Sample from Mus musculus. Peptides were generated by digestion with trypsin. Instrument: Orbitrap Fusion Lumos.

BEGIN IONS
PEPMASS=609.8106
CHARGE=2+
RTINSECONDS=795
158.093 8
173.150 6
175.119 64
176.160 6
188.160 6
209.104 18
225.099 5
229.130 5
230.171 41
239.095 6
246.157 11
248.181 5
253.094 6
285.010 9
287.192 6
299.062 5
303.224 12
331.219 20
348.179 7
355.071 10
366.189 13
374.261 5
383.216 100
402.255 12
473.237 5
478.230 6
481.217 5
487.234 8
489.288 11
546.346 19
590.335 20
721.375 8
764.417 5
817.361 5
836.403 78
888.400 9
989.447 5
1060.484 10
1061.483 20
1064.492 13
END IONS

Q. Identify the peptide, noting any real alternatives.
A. [TMT6plex]-TASTMDHAR, probability 99%

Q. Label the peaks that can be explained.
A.
158.09	y1-NH3
175.12	y1
209.10	internal-HA
225.10	internal-DH-CO
229.13	y2-NH3
230.17	tag ion
246.16	y2
253.09	internal-DH
303.22	a1
331.22	b1
366.19	y3-NH3
374.26	a2
383.22	y3
402.26	b2
478.23	b7-H2O++
481.22	y4-NH3
487.23	b7++
489.29	b3
590.34	b4
721.38	b5
817.36	y7
836.40	b6
888.40	y8